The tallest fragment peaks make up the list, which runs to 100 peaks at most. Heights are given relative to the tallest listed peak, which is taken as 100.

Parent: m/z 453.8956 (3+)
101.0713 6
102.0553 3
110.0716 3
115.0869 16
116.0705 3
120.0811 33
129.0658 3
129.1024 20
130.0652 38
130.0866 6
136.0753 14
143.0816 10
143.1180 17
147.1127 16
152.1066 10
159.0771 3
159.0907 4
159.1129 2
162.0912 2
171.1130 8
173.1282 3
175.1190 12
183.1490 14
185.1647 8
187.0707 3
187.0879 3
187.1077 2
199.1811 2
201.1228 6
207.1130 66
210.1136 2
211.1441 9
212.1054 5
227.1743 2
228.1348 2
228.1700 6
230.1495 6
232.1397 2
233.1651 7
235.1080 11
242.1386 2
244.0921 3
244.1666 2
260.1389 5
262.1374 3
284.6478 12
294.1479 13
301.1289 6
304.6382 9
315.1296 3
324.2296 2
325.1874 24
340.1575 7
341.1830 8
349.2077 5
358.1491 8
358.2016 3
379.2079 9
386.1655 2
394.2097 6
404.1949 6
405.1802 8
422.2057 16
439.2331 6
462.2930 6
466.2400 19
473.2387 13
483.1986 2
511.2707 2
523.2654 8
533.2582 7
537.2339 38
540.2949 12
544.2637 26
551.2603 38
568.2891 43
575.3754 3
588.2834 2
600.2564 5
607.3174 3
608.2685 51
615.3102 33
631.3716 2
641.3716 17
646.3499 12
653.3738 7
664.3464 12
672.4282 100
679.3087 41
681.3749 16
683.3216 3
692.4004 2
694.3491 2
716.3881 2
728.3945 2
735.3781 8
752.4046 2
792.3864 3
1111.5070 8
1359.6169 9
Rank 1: PLNWGLAADQM(+15.99)K - near certain, 99%
Modifications: oxidation on M11 | Chemical formula: C60H94N16O18S | Calculated monoisotopic mass: 1358.6653 Da | Mass error: -0.2 ppm | Intensity explained: 45% | Backbone bonds with an ion: 10 of 11 | Measured neutral mass: 1358.665 Da | Specificity: one end was not made by the enzyme | Residues the ladder does not order: P1-L2
What each peak is:
- 147.1127: y1
- 294.1479: y2
- 422.2057: y3
- 537.2339: y4
- 608.2685: y5
- 304.6382: y5++
- 679.3087: y6
- 340.1575: y6++
- 792.3864: y7
- 211.1441: b2
- 325.1874: b3
- 511.2707: b4
- 568.2891: b5
- 681.3749: b6
- 752.4046: b7
- 129.1024: y1-H2O
- 130.0866: y1-NH3
- 230.1495: y2-CH4SO
- 404.1949: y3-H2O
- 405.1802: y3-NH3
- 473.2387: y4-CH4SO
- 615.3102: y6-CH4SO
- 728.3945: y7-CH4SO
- 551.2603: b5-NH3
- 664.3464: b6-NH3
- 735.3781: b7-NH3
- 183.1490: a2
- 540.2949: a5
- 653.3738: a6
- 315.1296: internal-ADQ
- 358.1491: internal-NWG
- 386.1655: internal-AADQ
- 101.0713: imm. Q
- 159.0907: imm. W

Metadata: In terms of species, the sample is from Arabidopsis thaliana. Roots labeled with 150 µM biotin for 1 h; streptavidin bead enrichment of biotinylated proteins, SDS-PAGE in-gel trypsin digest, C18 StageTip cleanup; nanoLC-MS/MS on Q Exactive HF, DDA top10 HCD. The sample: strain: Col-0; material: root; treatment: biotin 150 µM, 1 h; extract: streptavidin pull-down of biotinylated proteins. Digestion of the proteins employed trypsin. Note that the instrument was Q Exactive HF. Fragment peaks have been charge-reduced to 1+ wherever their charge could be determined.